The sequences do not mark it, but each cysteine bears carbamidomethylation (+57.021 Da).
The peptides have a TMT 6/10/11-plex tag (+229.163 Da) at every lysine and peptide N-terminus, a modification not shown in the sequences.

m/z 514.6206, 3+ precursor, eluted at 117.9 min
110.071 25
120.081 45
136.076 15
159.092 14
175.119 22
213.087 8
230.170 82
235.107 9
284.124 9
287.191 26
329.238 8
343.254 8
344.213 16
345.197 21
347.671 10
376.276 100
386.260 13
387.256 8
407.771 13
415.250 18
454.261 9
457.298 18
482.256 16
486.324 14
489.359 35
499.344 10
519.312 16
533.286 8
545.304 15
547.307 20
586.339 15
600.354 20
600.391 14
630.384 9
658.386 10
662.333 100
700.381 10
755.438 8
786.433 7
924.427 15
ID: NLENSPLGEALR 0.90 or GPYDFDQIK picked at isotope +1 0.05
Different peptides fit this precursor.
Formula: C63[13C]4H113N18[15N]O22 | Calculated monoisotopic mass: 1540.8412 Da | Error: -0.8 ppm | Bond coverage: 8 of 11 | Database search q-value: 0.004 | Order not shown by the fragments: G8-L11
Peak assignments under the best match: y1 = 175.119, whole tag = 230.170, b1 = 344.213, b2 = 457.298, y5 = 545.304, b3 = 586.339, y6 = 658.386, b4 = 700.381, y7 = 755.438

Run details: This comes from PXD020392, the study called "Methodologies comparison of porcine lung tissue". The sample comes from Sus scrofa domesticus. The sample: material: lung tissue; tmt mix: control and hydrogen sulfide inhalation lung samples; fraction: fraction 4. Peptides were generated by digestion with trypsin. Measured on Orbitrap Fusion Lumos (HCD).